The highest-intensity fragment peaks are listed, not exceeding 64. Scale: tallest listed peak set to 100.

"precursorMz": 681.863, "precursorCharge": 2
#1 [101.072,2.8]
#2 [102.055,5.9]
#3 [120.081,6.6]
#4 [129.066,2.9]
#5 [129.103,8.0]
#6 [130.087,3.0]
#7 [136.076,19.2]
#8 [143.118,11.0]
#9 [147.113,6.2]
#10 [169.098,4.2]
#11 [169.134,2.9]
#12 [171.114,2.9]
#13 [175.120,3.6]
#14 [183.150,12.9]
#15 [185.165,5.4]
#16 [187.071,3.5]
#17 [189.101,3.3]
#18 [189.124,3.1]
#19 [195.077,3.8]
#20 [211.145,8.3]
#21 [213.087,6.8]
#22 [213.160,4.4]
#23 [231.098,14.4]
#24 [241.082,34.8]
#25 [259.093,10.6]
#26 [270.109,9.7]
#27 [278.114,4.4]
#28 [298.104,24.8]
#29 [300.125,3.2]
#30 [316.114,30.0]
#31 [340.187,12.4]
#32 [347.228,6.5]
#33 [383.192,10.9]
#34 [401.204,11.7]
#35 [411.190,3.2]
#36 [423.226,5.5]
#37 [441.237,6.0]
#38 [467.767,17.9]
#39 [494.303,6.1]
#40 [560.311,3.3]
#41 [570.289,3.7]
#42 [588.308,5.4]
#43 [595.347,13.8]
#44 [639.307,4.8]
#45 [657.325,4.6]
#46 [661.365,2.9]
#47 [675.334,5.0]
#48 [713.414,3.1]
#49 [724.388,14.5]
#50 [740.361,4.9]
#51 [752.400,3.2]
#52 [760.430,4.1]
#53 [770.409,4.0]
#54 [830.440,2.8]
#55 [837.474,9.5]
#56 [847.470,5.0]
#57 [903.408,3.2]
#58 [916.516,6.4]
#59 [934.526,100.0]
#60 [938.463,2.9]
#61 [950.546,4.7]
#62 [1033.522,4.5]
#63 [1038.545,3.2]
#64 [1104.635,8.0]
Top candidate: EEGLPIETFSLK
Conf.: 0.50
Lower-ranked matches: EEGLPLETFSLK (0.50)
Mass alone cannot separate the I and L versions.
Peak annotations for the leading candidate: 102.06 -> a1 | 120.08 -> imm. F | 129.10 -> y1-H2O | 130.09 -> y1-NH3 | 143.12 -> GL-CO internal | 147.11 -> y1 | 171.11 -> GL internal | 183.15 -> LP-CO internal | 187.07 -> EG internal | 211.15 -> LP internal | 231.10 -> a2 | 241.08 -> b2-H2O | 259.09 -> b2 | 298.10 -> b3-H2O | 316.11 -> b3 | 340.19 -> PIE internal | 347.23 -> y3 | 411.19 -> b4-H2O | 441.24 -> PIET internal | 467.77 -> y8 2+ | 494.30 -> y4 | 588.31 -> PIETF internal | 595.35 -> y5 | 675.33 -> PIETFS internal | 724.39 -> y6 | 837.47 -> y7 | 916.52 -> y8-H2O | 934.53 -> y8 | 1104.64 -> y10

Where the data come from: Sample source (organism): Burkholderia sp. H5.7(2011). Enzyme: trypsin. MS used: Q Exactive.